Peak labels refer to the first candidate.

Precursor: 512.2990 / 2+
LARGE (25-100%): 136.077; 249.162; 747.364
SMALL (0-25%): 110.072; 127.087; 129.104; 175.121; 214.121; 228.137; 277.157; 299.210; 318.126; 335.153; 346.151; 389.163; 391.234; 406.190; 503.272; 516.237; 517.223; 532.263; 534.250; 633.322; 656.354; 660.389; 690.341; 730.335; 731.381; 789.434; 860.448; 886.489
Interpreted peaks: no assignments
Candidate: unidentified
Neutral mass: 1022.583 Da

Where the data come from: Source species: Homo sapiens. Sample conditions: strain: RKO; material: cell lysate; health: colorectal cancer; treatment: vehicle (DMSO). Peptides were generated by digestion with trypsin. For these measurements the instrument was Orbitrap Fusion Lumos and fragmentation was done by HCD.